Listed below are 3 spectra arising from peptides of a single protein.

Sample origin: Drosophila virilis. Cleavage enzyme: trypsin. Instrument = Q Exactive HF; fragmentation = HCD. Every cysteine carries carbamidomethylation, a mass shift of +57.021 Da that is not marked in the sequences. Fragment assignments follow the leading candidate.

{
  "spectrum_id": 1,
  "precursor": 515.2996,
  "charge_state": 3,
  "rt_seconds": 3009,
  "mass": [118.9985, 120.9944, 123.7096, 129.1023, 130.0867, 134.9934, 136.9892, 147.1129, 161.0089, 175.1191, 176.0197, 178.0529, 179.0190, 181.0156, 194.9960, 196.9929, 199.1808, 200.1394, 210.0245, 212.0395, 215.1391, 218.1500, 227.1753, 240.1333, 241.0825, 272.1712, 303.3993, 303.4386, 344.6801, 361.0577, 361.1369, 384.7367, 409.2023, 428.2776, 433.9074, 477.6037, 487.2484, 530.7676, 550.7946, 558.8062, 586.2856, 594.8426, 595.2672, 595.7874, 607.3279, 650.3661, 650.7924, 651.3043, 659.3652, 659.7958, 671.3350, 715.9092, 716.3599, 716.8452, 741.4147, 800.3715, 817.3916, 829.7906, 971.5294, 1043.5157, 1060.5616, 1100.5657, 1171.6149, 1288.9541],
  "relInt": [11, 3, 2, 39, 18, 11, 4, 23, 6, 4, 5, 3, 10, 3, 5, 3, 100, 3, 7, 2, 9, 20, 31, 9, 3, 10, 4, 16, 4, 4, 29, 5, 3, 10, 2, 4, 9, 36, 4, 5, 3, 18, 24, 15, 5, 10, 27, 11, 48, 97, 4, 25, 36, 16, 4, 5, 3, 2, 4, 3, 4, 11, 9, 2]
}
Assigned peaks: 147.1129 -> y1; 218.1500 -> y2; 741.4147 -> y7; 594.8426 -> y10^2; 659.3652 -> y11^2; 715.9092 -> y12^2; 477.6037 -> y12^3; 227.1753 -> b2; 558.8062 -> b9^2; 607.3279 -> b10^2; 129.1023 -> y1-18; 130.0867 -> y1-17; 200.1394 -> y2-18; 199.1808 -> a2
Interpretation: LLEKYRPESPLAK
Estimated confidence: 0.99

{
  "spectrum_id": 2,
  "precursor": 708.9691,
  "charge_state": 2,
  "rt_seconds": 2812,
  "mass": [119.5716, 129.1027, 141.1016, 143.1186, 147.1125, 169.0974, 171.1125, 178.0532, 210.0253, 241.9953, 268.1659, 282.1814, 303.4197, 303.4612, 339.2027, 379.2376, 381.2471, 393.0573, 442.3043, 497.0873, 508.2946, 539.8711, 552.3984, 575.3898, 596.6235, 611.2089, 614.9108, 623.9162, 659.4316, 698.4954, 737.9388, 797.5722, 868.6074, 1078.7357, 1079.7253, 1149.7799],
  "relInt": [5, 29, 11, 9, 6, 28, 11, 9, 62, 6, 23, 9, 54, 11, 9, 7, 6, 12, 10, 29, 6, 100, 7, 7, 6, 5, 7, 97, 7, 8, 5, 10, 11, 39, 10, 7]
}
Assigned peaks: 147.1125 -> y1; 442.3043 -> y4; 698.4954 -> y6; 797.5722 -> y7; 868.6074 -> y8; 1078.7357 -> y10; 539.8711 -> y10^2; 1149.7799 -> y11; 575.3898 -> y11^2; 623.9162 -> y12^2; 659.4316 -> y13^2; 171.1125 -> b2; 268.1659 -> b3; 339.2027 -> b4; 129.1027 -> y1-18; 143.1186 -> a2; 141.1016 -> int AP-28; 169.0974 -> int AP; 282.1814 -> int APL; 381.2471 -> int PLAV
Interpretation: VAPAPLAVKKPVVK
Estimated confidence: 0.99

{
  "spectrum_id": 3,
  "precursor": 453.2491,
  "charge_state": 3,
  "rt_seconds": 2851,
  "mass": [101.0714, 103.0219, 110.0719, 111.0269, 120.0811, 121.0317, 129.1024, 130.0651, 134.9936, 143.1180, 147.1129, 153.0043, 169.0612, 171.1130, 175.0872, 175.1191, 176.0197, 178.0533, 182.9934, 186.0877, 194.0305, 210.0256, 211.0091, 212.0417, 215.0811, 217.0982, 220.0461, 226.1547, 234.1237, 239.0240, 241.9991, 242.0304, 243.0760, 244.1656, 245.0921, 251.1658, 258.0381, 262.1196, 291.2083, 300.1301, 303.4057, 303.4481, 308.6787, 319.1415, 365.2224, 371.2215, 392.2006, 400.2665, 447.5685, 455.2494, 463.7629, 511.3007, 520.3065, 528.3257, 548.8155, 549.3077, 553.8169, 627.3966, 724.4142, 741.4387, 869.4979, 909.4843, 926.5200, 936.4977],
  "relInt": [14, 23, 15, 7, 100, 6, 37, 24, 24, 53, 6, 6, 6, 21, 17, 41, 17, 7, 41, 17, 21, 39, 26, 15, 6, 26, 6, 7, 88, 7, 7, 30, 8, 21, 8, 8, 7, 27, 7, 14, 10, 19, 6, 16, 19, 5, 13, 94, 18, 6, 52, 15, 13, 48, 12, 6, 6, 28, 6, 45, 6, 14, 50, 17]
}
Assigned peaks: 175.1191 -> y1; 400.2665 -> y3; 528.3257 -> y4; 627.3966 -> y5; 741.4387 -> y6; 371.2215 -> y6^2; 869.4979 -> y7; 926.5200 -> y8; 463.7629 -> y8^2; 520.3065 -> y9^2; 548.8155 -> y10^2; 262.1196 -> b2; 319.1415 -> b3; 511.3007 -> y4-17; 724.4142 -> y6-17; 909.4843 -> y8-17; 455.2494 -> y8-17^2; 245.0921 -> b2-17; 234.1237 -> a2; 143.1180 -> int GI-28; 171.1130 -> int GI; 186.0877 -> int GQ; 226.1547 -> int PK; 300.1301 -> int GQN; 101.0714 -> Imm-Q; 120.0811 -> Imm-F
Interpretation: NFGIGQNVQPKR
Estimated confidence: 0.99

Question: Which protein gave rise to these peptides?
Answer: 60S ribosomal protein L7a (Dvir\GJ16679, B4M825).

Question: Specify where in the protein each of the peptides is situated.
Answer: VAPAPLAVKKPVVK (17-30), NFGIGQNVQPKR (43-54), LLEKYRPESPLAK (103-115).

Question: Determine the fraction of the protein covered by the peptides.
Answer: Sequence coverage: 39/271 residues, 14%.